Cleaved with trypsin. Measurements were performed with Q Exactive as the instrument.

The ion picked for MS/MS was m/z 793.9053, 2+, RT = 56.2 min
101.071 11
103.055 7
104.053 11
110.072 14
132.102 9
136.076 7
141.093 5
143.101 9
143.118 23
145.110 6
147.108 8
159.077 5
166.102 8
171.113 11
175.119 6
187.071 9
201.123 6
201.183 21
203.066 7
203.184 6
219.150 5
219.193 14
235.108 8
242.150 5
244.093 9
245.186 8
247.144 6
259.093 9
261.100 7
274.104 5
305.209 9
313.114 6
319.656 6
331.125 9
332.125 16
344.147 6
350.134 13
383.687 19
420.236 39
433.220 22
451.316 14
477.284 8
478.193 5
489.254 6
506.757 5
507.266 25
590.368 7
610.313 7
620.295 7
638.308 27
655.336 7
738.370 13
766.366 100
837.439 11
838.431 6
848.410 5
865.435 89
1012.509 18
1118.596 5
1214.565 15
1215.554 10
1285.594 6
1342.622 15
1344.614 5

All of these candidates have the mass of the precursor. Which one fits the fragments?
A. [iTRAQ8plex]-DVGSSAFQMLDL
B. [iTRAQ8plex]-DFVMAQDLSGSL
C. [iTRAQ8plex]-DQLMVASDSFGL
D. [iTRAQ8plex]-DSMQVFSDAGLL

The peptide is [iTRAQ8plex]-DSMQVFSDAGLL (D). Number of matched b and y ions: 3 for A, 2 for B, 2 for C and 11 for D.

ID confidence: firm, 99%
Peak assignments: 101.071 imm(Q) | 104.053 imm(M) | 132.102 y1 | 143.118 internal GL-CO | 159.077 internal DA-CO | 171.113 internal GL | 187.071 internal DA | 203.066 internal SD | 219.150 internal VF-CO | 235.108 internal FS | 242.150 internal AGL | 244.093 internal DAG | 245.186 y2 | 247.144 internal VF | 274.104 internal SDA | 305.209 cleaved tag | 331.125 internal SDAG | 332.125 internal FSD-H2O | 350.134 internal FSD | 420.236 b1 | 489.254 b2-H2O | 507.266 b2 | 610.313 a3 | 620.295 b3-H2O | 638.308 b3 | 738.370 a4 | 766.366 b4 | 837.439 a5 | 848.410 b5-NH3 | 865.435 b5 | 1012.509 b6 | 1214.565 b8 | 1285.594 b9 | 1342.622 b10